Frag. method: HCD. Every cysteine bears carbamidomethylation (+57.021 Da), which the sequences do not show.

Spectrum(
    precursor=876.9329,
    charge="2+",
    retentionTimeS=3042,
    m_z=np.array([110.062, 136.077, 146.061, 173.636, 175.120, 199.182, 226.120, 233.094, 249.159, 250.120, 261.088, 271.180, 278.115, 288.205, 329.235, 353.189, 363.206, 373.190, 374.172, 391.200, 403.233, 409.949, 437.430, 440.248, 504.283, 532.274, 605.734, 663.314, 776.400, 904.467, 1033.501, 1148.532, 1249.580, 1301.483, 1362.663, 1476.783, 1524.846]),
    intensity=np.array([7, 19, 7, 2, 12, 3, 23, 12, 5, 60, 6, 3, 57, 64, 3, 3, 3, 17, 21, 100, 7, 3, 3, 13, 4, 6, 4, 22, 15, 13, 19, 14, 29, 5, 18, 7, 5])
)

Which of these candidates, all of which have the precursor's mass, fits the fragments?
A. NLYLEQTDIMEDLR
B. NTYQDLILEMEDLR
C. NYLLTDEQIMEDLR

Chosen: C (NYLLTDEQIMEDLR). b and y ion matches: 10 for A, 5 for B and 14 for C.

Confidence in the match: very strong, 99%
Annotated peaks: 136.077 (Imm-Y), 175.120 (y1), 250.120 (a2), 261.088 (b2-NH3), 271.180 (y2-NH3), 278.115 (b2), 288.205 (y2), 363.206 (a3), 373.190 (b3-H2O), 374.172 (b3-NH3), 391.200 (b3), 403.233 (y3), 504.283 (b4), 532.274 (y4), 663.314 (y5), 776.400 (y6), 904.467 (y7), 1033.501 (y8), 1148.532 (y9), 1249.580 (y10), 1362.663 (y11)